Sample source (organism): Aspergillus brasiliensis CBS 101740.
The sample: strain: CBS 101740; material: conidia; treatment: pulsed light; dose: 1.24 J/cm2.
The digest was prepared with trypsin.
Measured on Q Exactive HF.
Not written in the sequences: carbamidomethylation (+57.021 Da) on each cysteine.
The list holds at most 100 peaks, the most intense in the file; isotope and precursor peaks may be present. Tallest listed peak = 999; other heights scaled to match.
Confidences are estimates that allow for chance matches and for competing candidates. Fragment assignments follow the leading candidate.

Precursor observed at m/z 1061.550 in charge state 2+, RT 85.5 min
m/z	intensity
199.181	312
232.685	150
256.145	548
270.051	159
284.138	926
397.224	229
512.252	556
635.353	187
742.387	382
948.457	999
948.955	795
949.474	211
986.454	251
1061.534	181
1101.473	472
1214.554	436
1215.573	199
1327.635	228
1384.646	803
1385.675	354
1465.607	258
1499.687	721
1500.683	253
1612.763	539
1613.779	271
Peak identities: 742.387 -> y(5) | 986.454 -> y(7) | 1101.473 -> y(8) | 1214.554 -> y(9) | 1327.635 -> y(10) | 1384.646 -> y(11) | 1499.687 -> y(12) | 1612.763 -> y(13) | 948.457 -> y(15)++ | 199.181 -> a(2) | 1061.534 -> parent++ | 284.138 -> internal PW | 948.955 -> y(15)++ isotope | 1500.683 -> y(12) isotope | 1613.779 -> y(13) isotope
Matches: {"LLPWLDGLLDEDERYFK": "99%"}
PTMs: none | Elemental formula: C100H148N22O29 | Theoretical neutral mass: 2121.0783 Da | Share of listed intensity explained: 73% | Taxon: Aspergillus brasiliensis | Residues the ladder does not order: P3-W4, E11-D12, E13-K17